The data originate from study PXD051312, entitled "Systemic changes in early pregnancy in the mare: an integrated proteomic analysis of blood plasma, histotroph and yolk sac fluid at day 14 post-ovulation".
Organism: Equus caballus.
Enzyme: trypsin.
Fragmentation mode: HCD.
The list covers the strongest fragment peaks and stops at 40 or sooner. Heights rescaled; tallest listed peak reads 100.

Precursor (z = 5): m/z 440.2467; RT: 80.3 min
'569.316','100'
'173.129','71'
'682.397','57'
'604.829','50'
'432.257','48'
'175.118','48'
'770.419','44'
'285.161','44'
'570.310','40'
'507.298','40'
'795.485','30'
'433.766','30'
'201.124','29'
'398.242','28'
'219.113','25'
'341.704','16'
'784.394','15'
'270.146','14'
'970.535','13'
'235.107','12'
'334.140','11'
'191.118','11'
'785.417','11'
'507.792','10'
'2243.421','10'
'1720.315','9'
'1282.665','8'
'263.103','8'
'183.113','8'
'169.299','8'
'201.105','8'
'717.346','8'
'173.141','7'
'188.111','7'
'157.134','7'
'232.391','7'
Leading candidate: VTSIADRLNVDFALIHKER
Confidence in the match: secure, 99%
Mods: none
Elemental formula: C97H161N29O29
Share of listed intensity explained: 72%
Cleavages seen: 9 of 18
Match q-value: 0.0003
Observed mass: 2196.197 Da
Explained peaks: 175.118 = y1 +R; 432.257 = y3 +KE; 569.316 = y4 +H; 285.161 = y4++; 682.397 = y5 +I; 341.704 = y5++; 795.485 = y6 +L; 398.242 = y6++; 433.766 = y7++ +A; 507.298 = y8++ +F; 201.124 = b2 +VT; 970.535 = b9; 183.113 = b2-H2O; 270.146 = b3-H2O; 173.129 = a2; 191.118 = internal FA-CO; 219.113 = internal FA; 235.107 = internal DF-CO; 263.103 = internal DF; 334.140 = internal DFA